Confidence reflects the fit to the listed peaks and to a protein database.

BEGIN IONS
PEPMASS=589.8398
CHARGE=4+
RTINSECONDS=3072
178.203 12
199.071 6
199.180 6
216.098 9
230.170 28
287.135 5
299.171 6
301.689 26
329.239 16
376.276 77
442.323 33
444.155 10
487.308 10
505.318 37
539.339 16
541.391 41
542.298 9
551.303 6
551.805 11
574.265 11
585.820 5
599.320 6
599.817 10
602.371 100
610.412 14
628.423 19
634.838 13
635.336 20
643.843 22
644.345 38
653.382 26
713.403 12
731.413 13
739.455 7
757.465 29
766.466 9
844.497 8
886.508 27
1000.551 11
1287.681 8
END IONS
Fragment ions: 216.098: int(NT), 230.170: whole tag, 287.135: int(TNA), 299.171: int(NAI), 301.689: y3++, 329.239: b1, 376.276: y1, 442.323: b2, 487.308: y2-H2O, 505.318: y2, 541.391: b3, 602.371: y3, 610.412: b4-H2O, 628.423: b4, 713.403: y4-H2O, 731.413: y4, 739.455: b5-H2O, 757.465: b5, 844.497: y5, 886.508: b6, 1000.551: b7
Candidate: [TMT6plex]-VLVSEENTNAIIIEPEK[TMT6plex]
Est. probability: 0.99
Theoretical neutral mass: 2355.3303 Da | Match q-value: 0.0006 | Specificity: one end was not made by the enzyme | Stretches of unproven order: T8-I12

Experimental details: Organism of origin: Mus musculus. Conditions of this sample: run type: fraction series; material: liver; genotype: Hlcs floxed; time: 24 h fasted; tmt mix: eGFP-injected control and iCre-injected Hlcs liver knockout; fraction: 1. The enzyme used for digestion was trypsin. How were the spectra acquired? On Orbitrap Fusion Lumos, using HCD.